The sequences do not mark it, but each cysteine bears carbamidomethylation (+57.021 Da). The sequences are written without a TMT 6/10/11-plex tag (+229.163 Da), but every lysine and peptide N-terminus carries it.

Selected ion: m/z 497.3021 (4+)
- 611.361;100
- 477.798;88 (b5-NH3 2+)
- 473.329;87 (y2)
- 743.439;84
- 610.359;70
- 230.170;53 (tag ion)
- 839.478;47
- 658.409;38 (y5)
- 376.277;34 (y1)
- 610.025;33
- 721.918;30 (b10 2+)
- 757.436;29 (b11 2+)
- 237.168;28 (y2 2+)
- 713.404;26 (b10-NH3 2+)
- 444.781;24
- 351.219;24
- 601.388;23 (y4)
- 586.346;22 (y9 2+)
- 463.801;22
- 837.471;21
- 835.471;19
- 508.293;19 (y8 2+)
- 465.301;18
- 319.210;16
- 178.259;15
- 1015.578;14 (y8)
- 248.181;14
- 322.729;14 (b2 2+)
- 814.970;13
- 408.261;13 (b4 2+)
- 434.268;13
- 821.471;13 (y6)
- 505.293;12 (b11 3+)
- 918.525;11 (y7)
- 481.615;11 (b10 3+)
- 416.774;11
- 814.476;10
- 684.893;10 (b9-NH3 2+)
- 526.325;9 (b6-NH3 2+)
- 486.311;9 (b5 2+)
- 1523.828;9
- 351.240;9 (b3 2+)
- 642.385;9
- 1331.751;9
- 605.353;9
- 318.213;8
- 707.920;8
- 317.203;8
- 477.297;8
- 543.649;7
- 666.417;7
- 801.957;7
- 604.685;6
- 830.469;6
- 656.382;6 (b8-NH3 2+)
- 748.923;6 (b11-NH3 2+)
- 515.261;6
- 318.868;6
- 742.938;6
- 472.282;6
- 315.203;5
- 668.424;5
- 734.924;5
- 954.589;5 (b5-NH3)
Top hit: GKGNRPPYGGAPK [99%]
Modified residues: only the fixed ones
Elemental formula: C81[13C]12H151N22[15N]3O22
Share of listed intensity explained: 47%
Bond coverage: 11 of 12
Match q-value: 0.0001
Organism: Cricetulus griseus

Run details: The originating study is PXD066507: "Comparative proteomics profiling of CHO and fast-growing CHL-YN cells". The sample is from Cricetulus griseus. Sample details: tmt channels: CHO-K1-IgG cells, CHL-YN-IgG cells, lung tissue (triplicates); fraction: 24. Proteins were subjected to digestion with trypsin. Fragmentation was carried out by HCD, with Orbitrap Fusion Lumos as the instrument.